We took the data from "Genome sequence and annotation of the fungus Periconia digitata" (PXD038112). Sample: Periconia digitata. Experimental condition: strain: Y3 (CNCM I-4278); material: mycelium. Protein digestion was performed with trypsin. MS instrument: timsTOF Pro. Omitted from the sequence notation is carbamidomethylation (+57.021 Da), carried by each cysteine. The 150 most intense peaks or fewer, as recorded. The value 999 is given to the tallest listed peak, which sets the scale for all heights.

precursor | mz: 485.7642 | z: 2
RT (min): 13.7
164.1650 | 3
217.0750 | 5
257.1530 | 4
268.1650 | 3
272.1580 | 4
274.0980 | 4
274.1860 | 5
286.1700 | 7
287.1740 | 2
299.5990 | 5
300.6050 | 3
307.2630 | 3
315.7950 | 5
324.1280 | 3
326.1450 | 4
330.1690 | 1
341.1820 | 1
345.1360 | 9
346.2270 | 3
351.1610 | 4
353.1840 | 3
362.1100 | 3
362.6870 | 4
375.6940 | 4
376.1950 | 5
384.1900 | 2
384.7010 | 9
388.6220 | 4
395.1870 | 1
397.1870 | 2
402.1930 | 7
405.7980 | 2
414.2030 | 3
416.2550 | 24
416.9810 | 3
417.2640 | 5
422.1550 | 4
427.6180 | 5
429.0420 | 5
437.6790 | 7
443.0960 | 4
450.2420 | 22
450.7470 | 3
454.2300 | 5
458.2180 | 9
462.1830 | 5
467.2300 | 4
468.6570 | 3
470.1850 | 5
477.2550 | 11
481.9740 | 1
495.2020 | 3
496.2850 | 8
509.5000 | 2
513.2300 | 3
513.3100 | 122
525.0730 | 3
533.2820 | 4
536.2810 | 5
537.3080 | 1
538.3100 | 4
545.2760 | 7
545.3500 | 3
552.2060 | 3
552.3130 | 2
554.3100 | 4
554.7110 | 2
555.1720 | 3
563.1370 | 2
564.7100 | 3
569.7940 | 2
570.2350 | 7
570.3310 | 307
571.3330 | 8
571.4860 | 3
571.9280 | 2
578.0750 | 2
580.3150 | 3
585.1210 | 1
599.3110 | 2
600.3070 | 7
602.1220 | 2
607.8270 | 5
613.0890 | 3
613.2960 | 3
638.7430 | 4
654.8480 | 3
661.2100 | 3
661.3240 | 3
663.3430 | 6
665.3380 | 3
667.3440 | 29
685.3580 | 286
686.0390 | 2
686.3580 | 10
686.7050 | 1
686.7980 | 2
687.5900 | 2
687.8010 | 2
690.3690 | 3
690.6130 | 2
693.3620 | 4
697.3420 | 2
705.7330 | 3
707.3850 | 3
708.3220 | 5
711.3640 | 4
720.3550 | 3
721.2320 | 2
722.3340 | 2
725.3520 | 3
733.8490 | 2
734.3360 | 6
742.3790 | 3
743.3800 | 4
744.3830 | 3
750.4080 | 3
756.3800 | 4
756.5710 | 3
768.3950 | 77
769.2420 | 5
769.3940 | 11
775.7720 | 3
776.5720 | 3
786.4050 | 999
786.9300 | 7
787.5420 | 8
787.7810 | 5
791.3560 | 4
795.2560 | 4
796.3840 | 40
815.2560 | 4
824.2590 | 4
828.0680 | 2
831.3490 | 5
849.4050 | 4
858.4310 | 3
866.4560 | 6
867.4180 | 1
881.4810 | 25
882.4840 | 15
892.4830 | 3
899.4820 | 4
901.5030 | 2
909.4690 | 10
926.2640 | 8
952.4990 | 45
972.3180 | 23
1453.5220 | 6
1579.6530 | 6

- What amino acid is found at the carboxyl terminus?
  R = arginine.

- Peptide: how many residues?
  Peptide length = 10 residues.

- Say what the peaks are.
  y2	274.1860
y4	416.2550
y5	513.3100
y6	570.3310
y7	685.3580
y8	786.4050
y9	899.4820
y9²⁺	450.2420
b3	286.1700
b5	458.2180
b8	697.3420
y5-NH3	496.2850
y7-H2O	667.3440
y8-H2O	768.3950
y8-H2O²⁺	384.7010
y9-H2O	881.4810
b3-H2O	268.1650
p-NH3²⁺	477.2550
b3 13C	287.1740
y9²⁺ 13C	450.7470
y6 13C	571.3330
y7 13C	686.3580
y8-H2O 13C	769.3940
y9-H2O 13C	882.4840

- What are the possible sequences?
  AITDGPAAVR
How sure: 99%

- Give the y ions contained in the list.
  y2, y4, y5, y6, y7, y8 and y9.

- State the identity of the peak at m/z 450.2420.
  mz=450.2420; ion=y9²⁺; description=the last 9 residues (ITDGPAAVR), charge 2+

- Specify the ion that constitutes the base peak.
  That's y8 at m/z 786.4050, in other words the last 8 residues (TDGPAAVR), charge 1+.

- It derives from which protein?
  5-methyltetrahydropteroyltriglutamate--homocysteine S-methyltransferase (PDIGIT_LOCUS11456, A0A9W4XNT2), residues 368 to 377.